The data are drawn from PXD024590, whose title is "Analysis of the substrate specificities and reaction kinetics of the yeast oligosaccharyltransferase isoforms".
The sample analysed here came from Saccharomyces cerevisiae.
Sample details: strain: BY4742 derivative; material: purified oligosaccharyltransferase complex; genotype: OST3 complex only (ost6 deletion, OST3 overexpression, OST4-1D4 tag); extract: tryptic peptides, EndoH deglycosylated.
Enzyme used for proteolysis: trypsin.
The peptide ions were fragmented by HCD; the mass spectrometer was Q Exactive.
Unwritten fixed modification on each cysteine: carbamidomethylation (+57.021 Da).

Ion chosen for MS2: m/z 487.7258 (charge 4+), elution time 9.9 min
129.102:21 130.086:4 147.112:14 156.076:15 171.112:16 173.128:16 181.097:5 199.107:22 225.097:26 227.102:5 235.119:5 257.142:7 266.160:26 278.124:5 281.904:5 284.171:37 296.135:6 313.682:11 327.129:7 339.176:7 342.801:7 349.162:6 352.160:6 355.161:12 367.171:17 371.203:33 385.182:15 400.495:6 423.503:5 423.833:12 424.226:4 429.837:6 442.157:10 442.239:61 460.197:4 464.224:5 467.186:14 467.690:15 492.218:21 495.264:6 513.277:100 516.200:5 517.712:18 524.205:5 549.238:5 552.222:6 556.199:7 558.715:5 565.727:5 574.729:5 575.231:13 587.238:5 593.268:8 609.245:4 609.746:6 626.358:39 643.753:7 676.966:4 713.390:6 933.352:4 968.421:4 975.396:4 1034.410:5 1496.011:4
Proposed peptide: TPEQHPNDDNSSLAASHK, 0.99
Modifications: none
Elemental formula: C79H122N26O32
Monoisotopic mass: 1946.8718 Da
Bond coverage: 12 of 17
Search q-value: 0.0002
From protein: Casein kinase I homolog 1 (YCK1, P23291)
Organism: Saccharomyces cerevisiae
Residues the ladder does not order: T1-P2, E3-H5, P6-D8
Fragment assignments: y1-H2O 129.10, y1-NH3 130.09, y1 147.11, a2 171.11, b2-H2O 181.10, b2 199.11, internal-SH 225.10, internal-PE 227.10, internal-HP 235.12, y5++ 257.14, y2-H2O 266.16, internal-ASH-H2O 278.12, y2 284.17, internal-ASH 296.14, y6++ 313.68, internal-PND 327.13, internal-HPN 349.16, internal-PEQ 355.16, internal-AASH 367.17, y3 371.20, y4-H2O 424.23, internal-PNDD 442.16, y4 442.24, b8++ 460.20, internal-PEQH 492.22, y5-H2O 495.26, y5 513.28, b9++ 517.71, internal-PNDDN 556.20, b10-H2O++ 565.73, b10++ 574.73, b5 593.27, b11-H2O++ 609.25, b11-H2O++ iso1 609.75, y6 626.36, y7 713.39, b9 1034.41